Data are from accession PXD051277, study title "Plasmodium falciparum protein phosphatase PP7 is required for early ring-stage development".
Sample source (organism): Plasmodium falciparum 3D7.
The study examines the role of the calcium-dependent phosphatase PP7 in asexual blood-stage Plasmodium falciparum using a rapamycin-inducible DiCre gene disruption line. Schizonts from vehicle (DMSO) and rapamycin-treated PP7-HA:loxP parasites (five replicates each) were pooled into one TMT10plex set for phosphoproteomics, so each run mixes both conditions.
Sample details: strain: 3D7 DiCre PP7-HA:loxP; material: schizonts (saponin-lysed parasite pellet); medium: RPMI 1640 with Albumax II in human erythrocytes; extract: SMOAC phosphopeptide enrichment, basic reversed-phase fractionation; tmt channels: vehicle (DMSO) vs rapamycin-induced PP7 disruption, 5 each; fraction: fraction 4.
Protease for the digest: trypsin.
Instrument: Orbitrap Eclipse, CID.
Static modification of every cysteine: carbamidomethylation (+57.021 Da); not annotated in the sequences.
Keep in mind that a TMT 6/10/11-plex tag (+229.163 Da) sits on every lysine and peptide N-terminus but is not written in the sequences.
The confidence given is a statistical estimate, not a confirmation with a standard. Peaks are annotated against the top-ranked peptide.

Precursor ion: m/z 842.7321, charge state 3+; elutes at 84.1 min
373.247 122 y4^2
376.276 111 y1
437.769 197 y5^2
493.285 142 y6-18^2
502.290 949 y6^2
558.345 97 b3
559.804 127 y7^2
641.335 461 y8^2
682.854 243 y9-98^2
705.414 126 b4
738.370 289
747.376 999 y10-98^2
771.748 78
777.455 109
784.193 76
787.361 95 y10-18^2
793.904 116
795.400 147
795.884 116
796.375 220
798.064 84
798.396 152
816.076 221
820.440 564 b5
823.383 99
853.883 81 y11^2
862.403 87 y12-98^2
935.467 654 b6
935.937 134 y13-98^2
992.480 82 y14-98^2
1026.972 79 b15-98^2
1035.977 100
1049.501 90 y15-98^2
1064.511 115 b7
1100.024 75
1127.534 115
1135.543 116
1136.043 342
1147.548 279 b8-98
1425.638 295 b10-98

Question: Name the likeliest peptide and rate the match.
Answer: TNLFDDET[+79.9663]YDEENVRK
Confidence: firm, 99%

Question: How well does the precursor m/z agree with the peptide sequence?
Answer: The error is +0.6 ppm relative to the theoretical m/z of 842.7316.

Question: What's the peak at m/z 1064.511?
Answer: At m/z 1064.511 the ion is b7, which denotes the first 7 residues (TNLFDDE), charge 1+.

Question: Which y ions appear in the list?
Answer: y1, y4, y5, y6, y7, y8 and y11.